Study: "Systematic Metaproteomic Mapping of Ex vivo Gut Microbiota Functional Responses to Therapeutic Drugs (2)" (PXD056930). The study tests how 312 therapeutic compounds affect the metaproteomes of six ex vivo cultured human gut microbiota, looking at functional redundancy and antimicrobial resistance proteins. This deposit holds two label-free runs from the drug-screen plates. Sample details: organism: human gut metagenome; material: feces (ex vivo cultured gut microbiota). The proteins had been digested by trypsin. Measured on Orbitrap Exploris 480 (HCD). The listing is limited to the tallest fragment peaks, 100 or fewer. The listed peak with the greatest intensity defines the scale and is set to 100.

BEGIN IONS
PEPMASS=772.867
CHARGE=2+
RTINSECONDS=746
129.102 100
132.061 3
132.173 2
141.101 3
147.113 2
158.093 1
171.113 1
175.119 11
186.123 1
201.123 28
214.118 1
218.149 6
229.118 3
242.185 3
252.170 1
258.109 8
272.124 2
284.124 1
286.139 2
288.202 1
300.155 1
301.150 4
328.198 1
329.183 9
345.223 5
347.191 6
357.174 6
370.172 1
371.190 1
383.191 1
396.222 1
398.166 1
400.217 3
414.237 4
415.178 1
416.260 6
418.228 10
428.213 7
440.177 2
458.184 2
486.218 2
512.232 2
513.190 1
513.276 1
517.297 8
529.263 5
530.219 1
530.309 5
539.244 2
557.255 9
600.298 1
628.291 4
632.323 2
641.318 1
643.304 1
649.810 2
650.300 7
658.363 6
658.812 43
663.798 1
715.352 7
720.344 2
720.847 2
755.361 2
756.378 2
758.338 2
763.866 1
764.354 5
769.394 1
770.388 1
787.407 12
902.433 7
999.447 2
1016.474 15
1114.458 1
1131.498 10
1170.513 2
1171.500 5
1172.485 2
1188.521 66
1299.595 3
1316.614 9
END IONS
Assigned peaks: 175.119 -> y1, 288.202 -> y2, 345.223 -> y3, 416.260 -> y4, 530.309 -> y5, 658.363 -> y6, 787.407 -> y7, 902.433 -> y8, 1016.474 -> y9, 1131.498 -> y10, 1188.521 -> y11, 1316.614 -> y12, 658.812 -> y12++, 715.352 -> y13++, 229.118 -> b2, 414.237 -> b4, 529.263 -> b5, 643.304 -> b6, 758.338 -> b7, 158.093 -> y1-NH3, 328.198 -> y3-NH3, 513.276 -> y5-NH3, 769.394 -> y7-H2O, 770.388 -> y7-NH3, 999.447 -> y9-NH3, 557.255 -> y10-H2O++, 1170.513 -> y11-H2O, 1171.500 -> y11-NH3, 1299.595 -> y12-NH3, 649.810 -> y12-H2O++, 650.300 -> y12-NH3++, 396.222 -> b4-H2O, 512.232 -> b5-NH3, 201.123 -> a2, 763.866 -> precursor-H2O++, 764.354 -> precursor-NH3++, 171.113 -> GI internal, 186.123 -> KG internal, 242.185 -> IK internal, 258.109 -> EQ internal, 301.150 -> KGD internal
Proposed sequence: DIKGDNDEQNAGIR, 99%
Modifications: none | Formula: C61H101N21O26 | Explained intensity: 60% | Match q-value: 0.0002 | Measured neutral mass: 1543.719 Da